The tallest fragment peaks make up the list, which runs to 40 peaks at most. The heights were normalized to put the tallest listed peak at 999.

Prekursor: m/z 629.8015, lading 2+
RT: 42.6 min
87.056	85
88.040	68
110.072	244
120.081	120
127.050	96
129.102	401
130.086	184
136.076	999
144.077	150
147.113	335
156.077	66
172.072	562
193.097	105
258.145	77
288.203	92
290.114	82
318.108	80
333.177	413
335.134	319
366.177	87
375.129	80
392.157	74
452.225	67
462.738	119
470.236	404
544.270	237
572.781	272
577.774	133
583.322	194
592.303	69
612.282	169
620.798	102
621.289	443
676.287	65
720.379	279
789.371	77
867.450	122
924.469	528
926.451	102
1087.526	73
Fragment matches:
| m/z | ion |
|---|---|
| 147.113 | y1 +K |
| 333.177 | y3 +GE |
| 470.236 | y4 +H |
| 583.322 | y5 +L |
| 720.379 | y6 +H |
| 867.450 | y7 +F |
| 924.469 | y8 +G |
| 462.738 | y8++ |
| 1087.526 | y9 +Y |
| 544.270 | y9++ |
| 572.781 | y10++ +G |
| 172.072 | b2 +NG |
| 335.134 | b3 +Y |
| 392.157 | b4 +G |
| 676.287 | b6 +FH |
| 789.371 | b7 +L |
| 129.102 | y1-H2O |
| 130.086 | y1-NH3 |
| 258.145 | y2-H2O |
| 452.225 | y4-H2O |
| 318.108 | b3-NH3 |
| 375.129 | b4-NH3 |
| 87.056 | a1 |
| 144.077 | a2 |
| 620.798 | p-H2O++ |
| 621.289 | p-NH3++ |
| 110.072 | imm H |
| 120.081 | imm F |
| 136.076 | imm Y |
Assignment: NGYGFHLHGEK (confidence 0.99)
PTMs: none
Precursor error: -0.5 ppm
Intensity explained: 87%
Taxon: Homo sapiens
Stretches of unproven order: G9-E10

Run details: Source species: Homo sapiens. Recorded for this sample: material: peripheral blood mononuclear cell nuclear extract; treatment: none (nuclear proteome); extract: nuclear extract, FASP digest; method: label-free, SAX fractionation; fraction: SAX pH 8. Which fragmentation method? HCD.